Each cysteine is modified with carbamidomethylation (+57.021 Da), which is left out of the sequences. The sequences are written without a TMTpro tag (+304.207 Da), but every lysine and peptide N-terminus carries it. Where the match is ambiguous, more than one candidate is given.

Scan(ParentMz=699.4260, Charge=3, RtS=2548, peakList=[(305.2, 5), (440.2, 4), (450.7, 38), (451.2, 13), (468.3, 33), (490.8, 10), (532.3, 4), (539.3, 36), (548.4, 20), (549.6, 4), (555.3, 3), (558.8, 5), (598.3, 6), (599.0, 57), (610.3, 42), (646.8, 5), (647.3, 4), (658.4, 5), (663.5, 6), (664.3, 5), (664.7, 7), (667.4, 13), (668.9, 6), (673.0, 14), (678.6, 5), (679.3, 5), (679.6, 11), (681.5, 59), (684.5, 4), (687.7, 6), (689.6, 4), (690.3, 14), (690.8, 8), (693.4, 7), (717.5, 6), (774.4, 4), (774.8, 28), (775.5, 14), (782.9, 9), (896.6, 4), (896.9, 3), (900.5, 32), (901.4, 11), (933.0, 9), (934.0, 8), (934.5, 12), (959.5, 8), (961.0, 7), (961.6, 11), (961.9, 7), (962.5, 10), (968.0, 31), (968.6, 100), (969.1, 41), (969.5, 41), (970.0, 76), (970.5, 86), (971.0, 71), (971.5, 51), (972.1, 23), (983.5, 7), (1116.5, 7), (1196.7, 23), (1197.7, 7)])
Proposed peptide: ARPGVDSEKPK - 99%
PTMs: only the fixed ones
Theoretical neutral mass: 2095.2571 Da
Precursor error: -0.5 ppm
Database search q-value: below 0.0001
Protein match: Glycosyl hydrolase family 109 protein (KY5_0521, A0A291Q1E4)
Measured neutral mass: 2095.256 Da
Residues the ladder does not order: A1-R2, P3-D6, P10-K11
Assigned peaks: 450.7 b6++, 490.8 y3++, 532.3 b2, 548.4 y2, 549.6 y2 isotope, 555.3 y4++, 558.8 b8++, 599.0 y5++, 658.4 a4, 774.8 b9++, 782.9 y9++, 900.5 b6, 901.4 b6 isotope, 1116.5 b8, 1196.7 y5, 1197.7 y5 isotope

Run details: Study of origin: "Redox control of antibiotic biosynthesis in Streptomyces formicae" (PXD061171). Sample origin: Streptomyces formicae. Experimental condition: material: whole-cell biomass; medium: SFM agar; time: 5 days growth. The digesting enzyme was trypsin. Note that the data were acquired on Orbitrap Eclipse with CID fragmentation. MS2 resolution: low (0.5 m/z tolerance).